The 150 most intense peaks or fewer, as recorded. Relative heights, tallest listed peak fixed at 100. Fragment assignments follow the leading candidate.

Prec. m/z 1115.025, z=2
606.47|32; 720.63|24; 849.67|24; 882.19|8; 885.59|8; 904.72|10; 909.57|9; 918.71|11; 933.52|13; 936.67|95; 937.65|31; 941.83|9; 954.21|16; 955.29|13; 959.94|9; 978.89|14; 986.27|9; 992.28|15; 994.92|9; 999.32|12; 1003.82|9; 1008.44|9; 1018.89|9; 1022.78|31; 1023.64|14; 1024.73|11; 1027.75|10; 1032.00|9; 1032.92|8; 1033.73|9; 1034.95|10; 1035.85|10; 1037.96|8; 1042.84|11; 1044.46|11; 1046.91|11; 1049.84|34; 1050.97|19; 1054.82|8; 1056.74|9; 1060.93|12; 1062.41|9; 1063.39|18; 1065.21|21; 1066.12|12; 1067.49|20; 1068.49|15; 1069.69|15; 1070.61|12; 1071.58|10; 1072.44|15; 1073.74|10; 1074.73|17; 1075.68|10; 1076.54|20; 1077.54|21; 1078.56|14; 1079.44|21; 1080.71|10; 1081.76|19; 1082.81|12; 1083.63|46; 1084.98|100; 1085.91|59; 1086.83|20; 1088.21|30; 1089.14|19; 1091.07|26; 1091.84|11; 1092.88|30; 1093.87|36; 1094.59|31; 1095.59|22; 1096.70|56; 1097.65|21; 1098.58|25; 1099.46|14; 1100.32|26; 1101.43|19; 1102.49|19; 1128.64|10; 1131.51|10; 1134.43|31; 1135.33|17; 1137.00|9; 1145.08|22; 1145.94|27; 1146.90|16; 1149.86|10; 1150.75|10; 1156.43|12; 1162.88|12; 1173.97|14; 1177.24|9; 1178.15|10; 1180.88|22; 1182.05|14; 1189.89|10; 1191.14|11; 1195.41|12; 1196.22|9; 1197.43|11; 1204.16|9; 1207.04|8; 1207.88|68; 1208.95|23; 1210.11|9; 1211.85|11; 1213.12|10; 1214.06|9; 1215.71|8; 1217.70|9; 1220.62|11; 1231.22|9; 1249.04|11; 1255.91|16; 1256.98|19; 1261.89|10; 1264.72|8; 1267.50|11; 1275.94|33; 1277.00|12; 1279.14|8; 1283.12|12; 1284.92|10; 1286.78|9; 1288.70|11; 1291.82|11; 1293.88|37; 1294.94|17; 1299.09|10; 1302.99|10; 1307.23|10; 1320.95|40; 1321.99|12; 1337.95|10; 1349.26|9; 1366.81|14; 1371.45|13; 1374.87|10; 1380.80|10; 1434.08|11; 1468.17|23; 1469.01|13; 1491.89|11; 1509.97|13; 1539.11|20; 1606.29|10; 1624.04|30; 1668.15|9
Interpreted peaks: 606.47 [y5]; 720.63 [y6 +N]; 849.67 [y7 +E]; 936.67 [y8 +S]; 1049.84 [y9 +L]; 1207.88 [y11 +SA]; 1320.95 [y12 +L]; 909.57 [b8]; 1022.78 [b9 +L]; 1293.88 [b12 +SAL]; 1380.80 [b13 +S]; 1509.97 [b14 +E]; 1624.04 [b15 +N]; 1491.89 [b14-H2O]; 918.71 [y8-H2O or y17-H2O++]; 937.65 [y8 isotope]; 1023.64 [b9 isotope]; 1050.97 [y9 isotope]; 1208.95 [y11 isotope]; 1294.94 [b12 isotope]; 1321.99 [y12 isotope]
Peptide matches:
* VFEGEEAM[+15.9949]LSALSENPQSFK (prob. 0.99)
Modifications: oxidation on M8
Formula: C97H149N23O35S
Matched intensity: 23%
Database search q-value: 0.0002
Measured neutral mass: 2228.035 Da

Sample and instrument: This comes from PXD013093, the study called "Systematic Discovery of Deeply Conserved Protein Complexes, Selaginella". The sample analysed here came from Selaginella moellendorffii. The digestion used trypsin. The data come from Orbitrap Fusion Lumos. Fragment m/z values are accurate only to about 0.5.